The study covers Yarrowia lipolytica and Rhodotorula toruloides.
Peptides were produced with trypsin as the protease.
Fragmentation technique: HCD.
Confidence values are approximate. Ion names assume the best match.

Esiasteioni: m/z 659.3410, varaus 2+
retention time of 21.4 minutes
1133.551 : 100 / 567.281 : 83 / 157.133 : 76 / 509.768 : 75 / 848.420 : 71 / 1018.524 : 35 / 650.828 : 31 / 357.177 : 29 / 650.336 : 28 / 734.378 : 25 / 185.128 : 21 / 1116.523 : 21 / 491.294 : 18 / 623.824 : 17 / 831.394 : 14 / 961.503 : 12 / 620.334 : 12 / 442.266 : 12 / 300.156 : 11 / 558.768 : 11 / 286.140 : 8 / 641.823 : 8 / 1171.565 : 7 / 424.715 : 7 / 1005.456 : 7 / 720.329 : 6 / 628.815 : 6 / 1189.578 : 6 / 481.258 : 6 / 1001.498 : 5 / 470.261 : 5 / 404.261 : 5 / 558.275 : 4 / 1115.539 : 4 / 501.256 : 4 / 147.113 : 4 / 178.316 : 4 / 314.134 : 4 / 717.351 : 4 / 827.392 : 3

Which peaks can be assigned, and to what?
147.113 → y_1
404.261 → y_3
491.294 → y_4
620.334 → y_5
734.378 → y_6
848.420 → y_7
424.715 → y_7 2+
961.503 → y_8
481.258 → y_8 2+
1018.524 → y_9
509.768 → y_9 2+
1133.551 → y_10
567.281 → y_10 2+
623.824 → y_11 2+
185.128 → b_2
300.156 → b_3
357.177 → b_4
470.261 → b_5
827.392 → b_8
1171.565 → b_11
717.351 → y_6-NH3
831.394 → y_7-NH3
1001.498 → y_9-NH3
501.256 → y_9-NH3 2+
1115.539 → y_10-H2O
1116.523 → y_10-NH3
558.275 → y_10-H2O 2+
558.768 → y_10-NH3 2+
157.133 → a_2
442.266 → a_5
650.336 → prec-H2O 2+
650.828 → prec-NH3 2+
286.140 → internal-IDG

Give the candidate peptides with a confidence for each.
AIDGLNNESTRK, firm